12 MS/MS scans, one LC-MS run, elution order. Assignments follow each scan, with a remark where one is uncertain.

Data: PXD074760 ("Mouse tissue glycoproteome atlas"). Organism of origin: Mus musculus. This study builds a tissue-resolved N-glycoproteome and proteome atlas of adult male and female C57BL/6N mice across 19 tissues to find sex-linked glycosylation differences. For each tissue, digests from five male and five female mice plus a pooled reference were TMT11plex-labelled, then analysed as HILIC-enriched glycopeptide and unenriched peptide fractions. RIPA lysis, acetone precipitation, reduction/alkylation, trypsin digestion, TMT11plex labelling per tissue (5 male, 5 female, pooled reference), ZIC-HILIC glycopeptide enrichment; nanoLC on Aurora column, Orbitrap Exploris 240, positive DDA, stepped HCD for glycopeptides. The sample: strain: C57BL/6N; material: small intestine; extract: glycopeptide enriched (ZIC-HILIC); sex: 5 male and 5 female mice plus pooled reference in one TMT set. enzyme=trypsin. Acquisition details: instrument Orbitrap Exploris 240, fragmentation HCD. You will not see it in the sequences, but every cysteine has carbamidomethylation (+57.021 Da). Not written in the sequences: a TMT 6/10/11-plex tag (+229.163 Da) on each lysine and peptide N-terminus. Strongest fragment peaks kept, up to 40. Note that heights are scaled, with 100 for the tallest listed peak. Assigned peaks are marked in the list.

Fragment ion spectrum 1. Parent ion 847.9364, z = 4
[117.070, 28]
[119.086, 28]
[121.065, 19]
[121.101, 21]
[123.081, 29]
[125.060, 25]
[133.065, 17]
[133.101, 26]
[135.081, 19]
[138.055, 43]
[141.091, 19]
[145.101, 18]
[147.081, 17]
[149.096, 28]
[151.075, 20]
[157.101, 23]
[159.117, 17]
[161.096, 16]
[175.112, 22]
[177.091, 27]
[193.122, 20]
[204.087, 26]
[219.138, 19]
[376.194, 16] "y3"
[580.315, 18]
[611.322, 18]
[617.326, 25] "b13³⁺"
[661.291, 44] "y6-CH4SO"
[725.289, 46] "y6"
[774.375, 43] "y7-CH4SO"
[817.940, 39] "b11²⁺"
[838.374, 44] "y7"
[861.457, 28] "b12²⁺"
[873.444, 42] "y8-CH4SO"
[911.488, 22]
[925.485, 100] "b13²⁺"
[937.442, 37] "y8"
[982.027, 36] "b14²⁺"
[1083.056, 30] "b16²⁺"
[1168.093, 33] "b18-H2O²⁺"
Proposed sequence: QIHEEEIRELQSQISDTSVVLSM[+15.9949]DNSR 0.90

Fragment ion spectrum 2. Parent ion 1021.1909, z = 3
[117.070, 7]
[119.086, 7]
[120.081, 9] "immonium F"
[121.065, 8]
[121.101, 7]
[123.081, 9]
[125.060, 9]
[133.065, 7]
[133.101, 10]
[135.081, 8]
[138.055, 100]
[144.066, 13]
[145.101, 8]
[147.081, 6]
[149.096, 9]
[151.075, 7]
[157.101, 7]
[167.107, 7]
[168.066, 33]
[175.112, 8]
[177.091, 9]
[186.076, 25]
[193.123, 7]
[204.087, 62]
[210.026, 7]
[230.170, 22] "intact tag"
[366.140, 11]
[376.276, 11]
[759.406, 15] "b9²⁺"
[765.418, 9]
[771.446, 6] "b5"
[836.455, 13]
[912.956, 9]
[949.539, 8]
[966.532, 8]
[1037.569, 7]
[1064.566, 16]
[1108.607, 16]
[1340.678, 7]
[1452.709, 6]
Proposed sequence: AIEIDNKCDFAYETMGTIEVQR 0.60

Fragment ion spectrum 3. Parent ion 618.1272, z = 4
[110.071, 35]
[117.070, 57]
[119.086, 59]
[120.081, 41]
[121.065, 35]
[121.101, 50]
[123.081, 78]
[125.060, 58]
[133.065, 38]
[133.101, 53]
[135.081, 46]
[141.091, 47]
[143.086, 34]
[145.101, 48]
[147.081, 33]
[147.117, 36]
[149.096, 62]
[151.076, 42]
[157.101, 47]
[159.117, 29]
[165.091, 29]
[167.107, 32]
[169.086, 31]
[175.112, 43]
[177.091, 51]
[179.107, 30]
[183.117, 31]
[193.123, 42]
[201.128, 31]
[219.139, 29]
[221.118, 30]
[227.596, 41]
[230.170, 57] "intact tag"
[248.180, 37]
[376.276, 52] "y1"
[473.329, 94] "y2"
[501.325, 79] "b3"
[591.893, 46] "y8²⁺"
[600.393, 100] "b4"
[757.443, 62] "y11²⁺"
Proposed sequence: TAVVVGTVTDDVRILEVPK 0.90

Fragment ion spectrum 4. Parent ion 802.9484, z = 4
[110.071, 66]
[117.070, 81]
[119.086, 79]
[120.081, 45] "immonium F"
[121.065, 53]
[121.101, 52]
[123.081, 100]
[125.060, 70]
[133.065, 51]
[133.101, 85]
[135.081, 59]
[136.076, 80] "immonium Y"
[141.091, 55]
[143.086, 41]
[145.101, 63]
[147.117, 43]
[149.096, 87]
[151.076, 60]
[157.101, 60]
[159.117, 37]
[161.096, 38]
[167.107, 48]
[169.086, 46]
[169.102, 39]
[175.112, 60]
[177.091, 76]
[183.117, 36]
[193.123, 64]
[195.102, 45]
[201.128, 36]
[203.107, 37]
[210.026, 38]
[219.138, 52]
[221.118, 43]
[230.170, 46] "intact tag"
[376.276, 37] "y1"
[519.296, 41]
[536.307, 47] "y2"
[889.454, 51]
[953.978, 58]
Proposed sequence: NLVFSDGYVVKETIGVGSYSVCK 0.60

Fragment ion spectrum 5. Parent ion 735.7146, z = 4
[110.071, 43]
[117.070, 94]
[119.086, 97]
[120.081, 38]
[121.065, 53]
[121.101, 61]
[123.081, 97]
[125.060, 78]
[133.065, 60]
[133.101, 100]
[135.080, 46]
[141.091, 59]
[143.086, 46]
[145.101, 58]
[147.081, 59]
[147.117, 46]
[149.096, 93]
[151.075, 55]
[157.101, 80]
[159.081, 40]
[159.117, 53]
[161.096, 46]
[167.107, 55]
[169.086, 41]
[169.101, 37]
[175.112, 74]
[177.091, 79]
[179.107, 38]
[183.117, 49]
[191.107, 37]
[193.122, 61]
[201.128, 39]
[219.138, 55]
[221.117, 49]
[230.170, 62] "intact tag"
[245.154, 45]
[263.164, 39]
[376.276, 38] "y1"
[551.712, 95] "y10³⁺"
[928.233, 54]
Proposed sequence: TAVVVGTVTDDVRILEVPKLK 0.60

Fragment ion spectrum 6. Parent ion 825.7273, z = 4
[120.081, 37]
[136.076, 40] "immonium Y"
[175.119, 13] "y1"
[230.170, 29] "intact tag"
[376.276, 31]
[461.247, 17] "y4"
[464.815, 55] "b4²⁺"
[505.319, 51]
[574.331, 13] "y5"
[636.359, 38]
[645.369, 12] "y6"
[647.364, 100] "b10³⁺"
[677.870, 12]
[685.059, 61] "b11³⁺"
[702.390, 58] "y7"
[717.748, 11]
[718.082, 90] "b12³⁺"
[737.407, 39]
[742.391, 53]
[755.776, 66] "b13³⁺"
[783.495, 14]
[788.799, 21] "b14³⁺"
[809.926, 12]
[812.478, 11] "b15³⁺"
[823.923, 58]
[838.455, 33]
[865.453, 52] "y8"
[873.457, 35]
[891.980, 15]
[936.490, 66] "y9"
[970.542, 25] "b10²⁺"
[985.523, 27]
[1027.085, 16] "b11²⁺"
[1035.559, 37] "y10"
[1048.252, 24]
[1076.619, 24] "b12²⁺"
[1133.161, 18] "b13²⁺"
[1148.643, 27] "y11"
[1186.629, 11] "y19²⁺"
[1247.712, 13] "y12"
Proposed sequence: KLLDYCESKDIVLVAYGALGTQR 0.99

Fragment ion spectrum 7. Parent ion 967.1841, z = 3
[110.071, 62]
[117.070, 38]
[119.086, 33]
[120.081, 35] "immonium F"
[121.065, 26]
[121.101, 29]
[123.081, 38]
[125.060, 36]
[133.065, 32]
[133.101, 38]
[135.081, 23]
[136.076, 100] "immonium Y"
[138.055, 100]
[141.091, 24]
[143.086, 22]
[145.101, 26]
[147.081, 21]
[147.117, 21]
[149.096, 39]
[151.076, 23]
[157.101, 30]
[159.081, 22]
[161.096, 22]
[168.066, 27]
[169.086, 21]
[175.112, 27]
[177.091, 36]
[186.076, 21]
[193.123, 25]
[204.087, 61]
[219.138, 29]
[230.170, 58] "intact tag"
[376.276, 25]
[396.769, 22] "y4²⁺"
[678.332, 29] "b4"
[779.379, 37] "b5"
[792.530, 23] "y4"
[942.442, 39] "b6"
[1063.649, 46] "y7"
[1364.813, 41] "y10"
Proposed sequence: FADDTYTESYISTIGVDFKIR 0.90

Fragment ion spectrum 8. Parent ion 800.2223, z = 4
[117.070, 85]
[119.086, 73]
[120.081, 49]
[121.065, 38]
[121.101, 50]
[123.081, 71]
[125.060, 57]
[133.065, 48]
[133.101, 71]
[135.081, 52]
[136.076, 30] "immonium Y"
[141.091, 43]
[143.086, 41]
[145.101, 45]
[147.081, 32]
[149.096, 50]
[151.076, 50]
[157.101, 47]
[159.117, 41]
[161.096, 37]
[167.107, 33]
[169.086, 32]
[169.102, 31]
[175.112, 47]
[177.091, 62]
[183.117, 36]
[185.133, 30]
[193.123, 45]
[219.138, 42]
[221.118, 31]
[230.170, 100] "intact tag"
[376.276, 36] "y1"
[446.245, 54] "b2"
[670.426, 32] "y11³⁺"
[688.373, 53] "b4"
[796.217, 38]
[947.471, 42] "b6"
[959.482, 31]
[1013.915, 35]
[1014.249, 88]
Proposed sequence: TDLEMQIESLKEELAYLKK 0.90

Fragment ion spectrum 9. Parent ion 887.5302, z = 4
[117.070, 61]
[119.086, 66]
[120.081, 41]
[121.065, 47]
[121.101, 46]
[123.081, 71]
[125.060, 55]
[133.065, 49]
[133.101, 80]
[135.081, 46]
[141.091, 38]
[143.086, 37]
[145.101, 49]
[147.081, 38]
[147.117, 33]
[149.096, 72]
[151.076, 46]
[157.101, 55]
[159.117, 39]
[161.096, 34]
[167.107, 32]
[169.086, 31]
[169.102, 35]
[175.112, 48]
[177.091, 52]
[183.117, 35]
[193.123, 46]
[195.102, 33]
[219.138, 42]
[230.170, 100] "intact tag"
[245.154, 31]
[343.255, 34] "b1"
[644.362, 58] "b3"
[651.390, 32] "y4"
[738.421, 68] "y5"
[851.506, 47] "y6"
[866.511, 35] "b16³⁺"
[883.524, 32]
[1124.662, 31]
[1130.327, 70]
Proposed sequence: IWDLEGKIIVDELKQEVISTSSK 0.90

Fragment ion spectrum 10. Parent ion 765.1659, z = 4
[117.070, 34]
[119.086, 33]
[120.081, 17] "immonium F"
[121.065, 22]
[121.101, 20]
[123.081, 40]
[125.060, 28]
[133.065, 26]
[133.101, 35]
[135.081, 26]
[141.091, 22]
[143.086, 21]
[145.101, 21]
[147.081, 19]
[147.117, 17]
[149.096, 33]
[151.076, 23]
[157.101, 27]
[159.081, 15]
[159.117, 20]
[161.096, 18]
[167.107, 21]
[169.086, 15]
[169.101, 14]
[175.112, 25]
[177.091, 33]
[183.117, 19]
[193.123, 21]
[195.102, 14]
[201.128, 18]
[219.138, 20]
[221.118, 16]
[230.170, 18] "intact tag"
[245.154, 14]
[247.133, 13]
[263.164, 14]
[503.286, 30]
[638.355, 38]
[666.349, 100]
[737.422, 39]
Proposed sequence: LIDDMVAQAMKSEGGFIWACK 0.60

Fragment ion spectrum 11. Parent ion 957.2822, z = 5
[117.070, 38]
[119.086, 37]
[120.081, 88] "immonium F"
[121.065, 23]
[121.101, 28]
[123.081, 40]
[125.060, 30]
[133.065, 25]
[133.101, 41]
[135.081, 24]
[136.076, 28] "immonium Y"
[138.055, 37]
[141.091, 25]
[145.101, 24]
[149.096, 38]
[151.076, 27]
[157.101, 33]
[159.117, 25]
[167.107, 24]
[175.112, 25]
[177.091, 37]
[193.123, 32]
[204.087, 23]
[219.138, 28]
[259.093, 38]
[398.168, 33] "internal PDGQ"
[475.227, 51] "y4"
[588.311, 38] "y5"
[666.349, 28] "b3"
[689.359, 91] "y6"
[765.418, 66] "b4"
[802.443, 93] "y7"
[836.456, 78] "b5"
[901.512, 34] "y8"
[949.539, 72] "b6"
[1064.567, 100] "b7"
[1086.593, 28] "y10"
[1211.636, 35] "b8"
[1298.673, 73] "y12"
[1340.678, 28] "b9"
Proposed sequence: LCYVALDFENEM[+15.9949]ATAASSSSLEKSYELPDGQVITIGNER 0.90

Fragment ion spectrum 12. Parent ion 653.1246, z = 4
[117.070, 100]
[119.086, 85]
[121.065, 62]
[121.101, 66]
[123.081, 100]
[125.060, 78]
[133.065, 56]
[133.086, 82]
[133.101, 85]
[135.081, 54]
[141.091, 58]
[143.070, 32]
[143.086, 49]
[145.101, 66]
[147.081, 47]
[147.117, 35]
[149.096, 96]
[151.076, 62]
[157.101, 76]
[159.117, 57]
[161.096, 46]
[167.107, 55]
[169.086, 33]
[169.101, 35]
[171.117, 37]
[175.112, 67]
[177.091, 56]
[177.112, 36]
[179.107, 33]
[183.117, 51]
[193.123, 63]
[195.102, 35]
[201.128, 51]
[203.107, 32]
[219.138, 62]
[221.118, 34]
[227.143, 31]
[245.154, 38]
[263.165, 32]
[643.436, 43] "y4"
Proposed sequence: FMALICEASGGGAFLVLPLGK 0.60